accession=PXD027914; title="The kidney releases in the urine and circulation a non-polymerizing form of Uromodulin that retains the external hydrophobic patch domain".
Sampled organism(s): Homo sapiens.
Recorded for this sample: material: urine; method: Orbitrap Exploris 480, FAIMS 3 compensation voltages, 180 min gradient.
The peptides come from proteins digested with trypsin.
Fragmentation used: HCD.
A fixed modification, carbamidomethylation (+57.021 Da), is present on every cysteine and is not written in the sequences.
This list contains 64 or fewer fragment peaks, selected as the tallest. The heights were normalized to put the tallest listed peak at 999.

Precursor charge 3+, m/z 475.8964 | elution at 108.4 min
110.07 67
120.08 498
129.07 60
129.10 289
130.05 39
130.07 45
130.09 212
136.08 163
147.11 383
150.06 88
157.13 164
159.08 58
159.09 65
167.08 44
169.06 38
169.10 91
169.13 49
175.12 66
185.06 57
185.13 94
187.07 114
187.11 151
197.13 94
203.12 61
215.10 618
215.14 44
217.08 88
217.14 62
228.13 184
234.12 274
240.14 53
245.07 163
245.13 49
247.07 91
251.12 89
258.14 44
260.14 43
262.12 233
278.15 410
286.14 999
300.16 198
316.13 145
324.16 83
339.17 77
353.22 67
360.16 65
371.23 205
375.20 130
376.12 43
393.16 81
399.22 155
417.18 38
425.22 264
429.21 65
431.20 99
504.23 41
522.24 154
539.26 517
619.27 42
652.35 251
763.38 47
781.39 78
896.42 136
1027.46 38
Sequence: VDALMDEINFMK, 99%
Formula: C62H100N14O20S2 | Theoretical neutral mass: 1424.6680 Da | Error: -0.4 ppm | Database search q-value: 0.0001 | Source protein: Keratin, type II cytoskeletal 5 (KRT5, P13647) | Residues: 293-304 | Taxon: Homo sapiens
Peak labels:
120.08  imm F
129.10  y1-H2O
130.09  y1-NH3
147.11  y1
157.13  int. AL-CO
159.08  int. DA-CO
185.13  int. AL
187.07  int. DA
187.11  a2
215.10  b2
217.14  int. LM-CO
228.13  int. IN
234.12  int. NF-CO
245.13  int. LM
247.07  int. MD
258.14  a3
260.14  y2-H2O
262.12  int. NF
278.15  y2
286.14  b3
300.16  int. DAL
360.16  int. LMD
371.23  a4
375.20  int. INF
393.16  int. NFM
399.22  b4
425.22  y3
522.24  y4-NH3
539.26  y4
652.35  y5
763.38  y6-H2O
781.39  y6
896.42  y7
1027.46  y8